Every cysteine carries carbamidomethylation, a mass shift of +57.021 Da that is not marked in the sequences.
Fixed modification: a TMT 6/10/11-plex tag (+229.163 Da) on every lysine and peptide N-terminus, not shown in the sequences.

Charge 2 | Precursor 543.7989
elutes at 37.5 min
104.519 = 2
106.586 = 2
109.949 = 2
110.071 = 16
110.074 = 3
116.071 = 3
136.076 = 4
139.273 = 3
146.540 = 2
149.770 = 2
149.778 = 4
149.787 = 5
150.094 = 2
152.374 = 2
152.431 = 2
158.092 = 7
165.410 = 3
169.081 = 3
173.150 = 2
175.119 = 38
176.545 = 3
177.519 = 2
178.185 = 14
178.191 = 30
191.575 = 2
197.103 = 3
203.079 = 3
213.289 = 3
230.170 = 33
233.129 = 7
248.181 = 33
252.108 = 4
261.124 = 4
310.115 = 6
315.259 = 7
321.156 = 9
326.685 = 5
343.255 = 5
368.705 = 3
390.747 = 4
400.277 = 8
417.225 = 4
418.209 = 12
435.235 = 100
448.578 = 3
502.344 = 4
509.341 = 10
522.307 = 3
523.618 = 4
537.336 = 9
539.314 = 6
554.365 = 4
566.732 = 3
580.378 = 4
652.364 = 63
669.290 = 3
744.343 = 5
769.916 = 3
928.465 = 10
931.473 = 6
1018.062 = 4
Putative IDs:
- LGHDPYR | 70%
Observed mass: 1085.583 Da
Ion assignments: 175.119 (y1), 435.235 (y3), 744.343 (y6), 343.255 (b1), 400.277 (b2), 537.336 (b3), 652.364 (b4), 326.685 (b4++), 158.092 (y1-NH3), 321.156 (y2-NH3), 417.225 (y3-H2O), 418.209 (y3-NH3), 315.259 (a1), 509.341 (a3), 233.129 (int(PY-CO)), 261.124 (int(PY)), 310.115 (int(GHD)), 110.071 (imm. H), 136.076 (imm. Y), 230.170 (tag ion)

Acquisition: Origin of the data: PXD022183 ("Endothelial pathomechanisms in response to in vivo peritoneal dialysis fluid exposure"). The origin of the sample is Homo sapiens. The digestion used trypsin. Instrument used: Q Exactive. Fragmentation used: HCD.